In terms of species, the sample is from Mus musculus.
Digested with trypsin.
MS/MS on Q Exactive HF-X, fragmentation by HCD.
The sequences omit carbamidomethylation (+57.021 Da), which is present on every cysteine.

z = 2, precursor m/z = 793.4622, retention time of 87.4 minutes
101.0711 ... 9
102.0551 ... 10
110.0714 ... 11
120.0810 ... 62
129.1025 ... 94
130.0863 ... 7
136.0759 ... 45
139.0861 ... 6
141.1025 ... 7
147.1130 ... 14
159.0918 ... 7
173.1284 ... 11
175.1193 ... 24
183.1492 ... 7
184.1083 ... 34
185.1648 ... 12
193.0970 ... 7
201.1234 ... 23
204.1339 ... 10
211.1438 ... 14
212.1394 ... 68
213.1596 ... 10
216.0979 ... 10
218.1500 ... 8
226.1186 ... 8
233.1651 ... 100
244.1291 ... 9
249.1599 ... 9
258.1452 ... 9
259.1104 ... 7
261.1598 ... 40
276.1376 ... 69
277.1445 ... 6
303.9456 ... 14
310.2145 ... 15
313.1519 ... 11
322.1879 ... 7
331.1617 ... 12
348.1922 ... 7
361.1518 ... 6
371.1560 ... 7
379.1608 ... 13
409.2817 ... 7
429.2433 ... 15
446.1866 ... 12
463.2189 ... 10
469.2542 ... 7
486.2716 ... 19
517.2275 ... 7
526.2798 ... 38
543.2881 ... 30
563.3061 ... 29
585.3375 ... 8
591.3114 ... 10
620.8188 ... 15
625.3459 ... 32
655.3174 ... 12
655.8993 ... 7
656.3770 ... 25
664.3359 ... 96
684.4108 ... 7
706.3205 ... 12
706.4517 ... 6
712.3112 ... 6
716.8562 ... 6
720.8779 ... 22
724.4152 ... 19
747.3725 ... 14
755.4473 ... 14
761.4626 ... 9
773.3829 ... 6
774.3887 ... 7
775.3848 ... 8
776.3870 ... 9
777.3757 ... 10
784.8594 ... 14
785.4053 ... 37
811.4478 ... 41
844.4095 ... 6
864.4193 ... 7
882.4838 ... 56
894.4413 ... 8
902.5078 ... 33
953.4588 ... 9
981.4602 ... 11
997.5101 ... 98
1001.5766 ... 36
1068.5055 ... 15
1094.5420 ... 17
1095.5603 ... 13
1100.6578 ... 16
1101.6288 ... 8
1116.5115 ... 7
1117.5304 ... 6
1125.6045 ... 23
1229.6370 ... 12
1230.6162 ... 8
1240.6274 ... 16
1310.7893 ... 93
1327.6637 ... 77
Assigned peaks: 147.1130: y1; 204.1339: y2; 429.2433: y5; 543.2881: y7; 656.3770: y8; 755.4473: y9; 902.5078: y10; 1001.5766: y11; 1310.7893: y14; 655.8993: y14 2+; 276.1376: b2; 486.2716: b4; 585.3375: b5; 684.4108: b6; 1100.6578: b10; 129.1025: y1-H2O; 130.0863: y1-NH3; 258.1452: y3-NH3; 212.1394: b2-CH4SO; 259.1104: b2-NH3; 469.2542: b4-NH3; 761.4626: precursor-CH4SO 2+; 226.1186: internal PGA; 310.2145: internal PLV; 409.2817: internal PLVV; 120.0810: imm F
Candidate peptides:
#1 M(ox)KPLVVFVLGGPGAGK (firm)
Monoisotopic mass: 1584.9062 Da; Error: +2.3 ppm; Explained intensity: 33%; Bond coverage: 11 of 15; Protein: UMP-CMP kinase (Cmpk1, Q9DBP5); Protein positions: 1-16; Order taken from the database: M1-K2, P3-L4, P12-A14
Further peaks fit a co-eluting peptide: FISDKDASVVGFFR (2+), giving 175.1193: y1; 261.1598: b2; 322.1879: y2; 348.1922: b3; 463.2189: b4; 526.2798: y4; 591.3114: b5; 625.3459: y5; 724.4152: y6; 777.3757: b7; 811.4478: y7; 882.4838: y8; 997.5101: y9; 1125.6045: y10; 1240.6274: y11; 1327.6637: y12